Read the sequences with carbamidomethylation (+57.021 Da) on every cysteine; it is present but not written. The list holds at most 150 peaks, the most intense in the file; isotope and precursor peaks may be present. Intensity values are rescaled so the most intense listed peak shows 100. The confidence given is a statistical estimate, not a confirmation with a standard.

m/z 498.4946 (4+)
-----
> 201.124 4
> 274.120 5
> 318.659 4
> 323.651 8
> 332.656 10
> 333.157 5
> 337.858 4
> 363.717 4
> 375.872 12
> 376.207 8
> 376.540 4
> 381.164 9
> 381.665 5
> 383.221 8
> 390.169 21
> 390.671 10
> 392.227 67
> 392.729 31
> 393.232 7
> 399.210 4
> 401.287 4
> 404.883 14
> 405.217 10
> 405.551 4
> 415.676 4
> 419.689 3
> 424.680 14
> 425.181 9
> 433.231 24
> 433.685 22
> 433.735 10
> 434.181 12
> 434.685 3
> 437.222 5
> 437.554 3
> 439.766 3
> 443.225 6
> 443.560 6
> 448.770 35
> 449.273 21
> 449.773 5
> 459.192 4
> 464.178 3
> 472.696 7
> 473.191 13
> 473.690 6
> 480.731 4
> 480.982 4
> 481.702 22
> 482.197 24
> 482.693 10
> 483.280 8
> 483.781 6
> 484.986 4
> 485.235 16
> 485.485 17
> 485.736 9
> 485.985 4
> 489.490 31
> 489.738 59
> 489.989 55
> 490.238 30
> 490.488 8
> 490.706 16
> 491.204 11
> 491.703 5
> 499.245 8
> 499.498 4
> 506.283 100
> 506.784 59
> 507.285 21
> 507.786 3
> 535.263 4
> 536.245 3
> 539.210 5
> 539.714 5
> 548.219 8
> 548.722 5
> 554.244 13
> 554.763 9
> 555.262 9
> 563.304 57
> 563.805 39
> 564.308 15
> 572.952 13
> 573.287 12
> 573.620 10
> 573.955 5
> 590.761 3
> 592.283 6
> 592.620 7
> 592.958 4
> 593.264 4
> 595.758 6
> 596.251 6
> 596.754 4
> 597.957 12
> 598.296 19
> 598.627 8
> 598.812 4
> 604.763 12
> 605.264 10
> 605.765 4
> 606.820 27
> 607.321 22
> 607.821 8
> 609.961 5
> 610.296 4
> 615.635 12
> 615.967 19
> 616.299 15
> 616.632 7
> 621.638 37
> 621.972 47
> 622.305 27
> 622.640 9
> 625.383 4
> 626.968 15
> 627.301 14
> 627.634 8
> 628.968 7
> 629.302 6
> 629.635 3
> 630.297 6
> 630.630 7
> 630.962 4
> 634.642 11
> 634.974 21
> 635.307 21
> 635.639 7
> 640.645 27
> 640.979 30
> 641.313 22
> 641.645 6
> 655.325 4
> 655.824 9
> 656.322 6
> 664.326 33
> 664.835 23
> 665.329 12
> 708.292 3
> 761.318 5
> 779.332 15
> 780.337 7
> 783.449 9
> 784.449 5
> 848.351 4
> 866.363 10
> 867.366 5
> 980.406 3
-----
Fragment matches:
323.651: b6-H2O++
332.656: b6++
333.157: b6++ iso1
337.858: y9+++
363.717: y6++
375.872: y10+++
376.207: y10+++ iso1
376.540: y10+++ iso2
381.164: b7-H2O++
381.665: b7-H2O++ iso1
383.221: y7-H2O++
390.169: b7++
390.671: b7++ iso1
392.227: y7++
392.729: y7++ iso1
393.232: y7++ iso2
401.287: y3
404.883: y11+++
405.217: y11+++ iso1
405.551: y11+++ iso2
424.680: b8-H2O++
425.181: b8-H2O++ iso1
433.685: b8++
439.766: y8-H2O++
443.225: y12+++
443.560: y12+++ iso1
448.770: y8++
449.273: y8++ iso1
449.773: y8++ iso2
481.702: b9-H2O++
482.197: b9-NH3++
490.706: b9++
491.204: b9++ iso1
491.703: b9++ iso2
506.283: y9++
506.784: y9++ iso1
507.285: y9++ iso2
507.786: y9++ iso3
535.263: b5
536.245: internal SRYE
539.210: b10-H2O++
539.714: b10-H2O++ iso1
548.219: b10++
548.722: b10++ iso1
563.304: y10++
563.805: y10++ iso1
564.308: y10++ iso2
595.758: b11-H2O++
596.251: b11-NH3++
596.754: b11-NH3++ iso1
604.763: b11++
605.264: b11++ iso1
605.765: b11++ iso2
606.820: y11++
607.321: y11++ iso1
607.821: y11++ iso2
621.638: y16+++
621.972: y16+++ iso1
622.305: y16+++ iso2
622.640: y16+++ iso3
625.383: y5
640.645: y17+++
640.979: y17+++ iso1
641.313: y17+++ iso2
641.645: y17+++ iso3
655.325: y12-H2O++
655.824: y12-NH3++
656.322: y12-NH3++ iso1
664.326: precursor+++
761.318: b7-H2O
779.332: b7
780.337: b7 iso1
783.449: y7
784.449: y7 iso1
848.351: b8-H2O
866.363: b8
867.366: b8 iso1
980.406: b9
Leading candidate: AGSRYEDSNN(deam)LGTSHLLR
Probability correct: 99%
Formula: C82H131N27O31 | Mass error: -0.6 ppm | Cleavages seen: 12 of 17 | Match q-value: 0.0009 | From protein: Cytochrome b-c1 complex subunit 2, mitochondrial (Uqcrc2, Q9DB77) | Location: 67-84 | Residues the ladder does not order: S3-Y5, S14-H15, L16-R18

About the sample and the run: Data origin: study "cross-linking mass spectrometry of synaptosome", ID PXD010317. The specimen is from Mus musculus. Recorded for this sample: run type: fraction series; strain: C57BL/6; material: hippocampus; extract: synaptosome fraction; treatment: DSSO cross-linking; fraction: SCX fraction 18. Proteins were subjected to digestion with trypsin. Which instrument and fragmentation? LTQ Orbitrap Elite and CID.